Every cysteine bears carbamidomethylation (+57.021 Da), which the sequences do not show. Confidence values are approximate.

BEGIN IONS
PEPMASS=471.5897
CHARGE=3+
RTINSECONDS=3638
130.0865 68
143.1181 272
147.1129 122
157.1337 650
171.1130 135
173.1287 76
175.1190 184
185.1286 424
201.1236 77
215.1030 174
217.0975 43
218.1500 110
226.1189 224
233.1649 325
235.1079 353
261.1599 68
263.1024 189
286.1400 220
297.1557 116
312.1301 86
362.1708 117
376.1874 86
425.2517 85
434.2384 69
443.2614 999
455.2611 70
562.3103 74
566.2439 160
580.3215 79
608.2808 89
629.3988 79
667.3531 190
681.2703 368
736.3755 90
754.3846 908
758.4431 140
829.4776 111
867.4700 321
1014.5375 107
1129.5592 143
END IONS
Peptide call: LAVDFISSHPQAK, probability 99%
Elemental formula: C64H101N17O19
Monoisotopic mass: 1411.7460 Da
Error: +0.9 ppm
Explained intensity: 83%
Matched peaks: 147.1129 y1; 218.1500 y2; 443.2614 y4; 580.3215 y5; 667.3531 y6; 754.3846 y7; 867.4700 y8; 434.2384 y8^2+; 1014.5375 y9; 1129.5592 y10; 185.1286 b2; 130.0865 y1-NH3; 201.1236 y2-NH3; 425.2517 y4-H2O; 736.3755 y7-H2O; 157.1337 a2; 143.1181 AV-CO internal; 171.1130 AV internal; 215.1030 VD internal; 226.1189 PQ internal; 233.1649 FI-CO internal; 235.1079 DF-CO internal; 261.1599 FI internal; 263.1024 DF internal; 286.1400 AVD internal; 297.1557 PQA internal; 312.1301 SSH internal; 362.1708 VDF internal; 376.1874 DFI internal

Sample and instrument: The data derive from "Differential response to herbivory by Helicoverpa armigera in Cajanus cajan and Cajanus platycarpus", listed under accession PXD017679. The analysed material came from Cajanus cajan. Sample conditions: material: leaf. For digestion, trypsin was used. Which instrument? Q Exactive HF.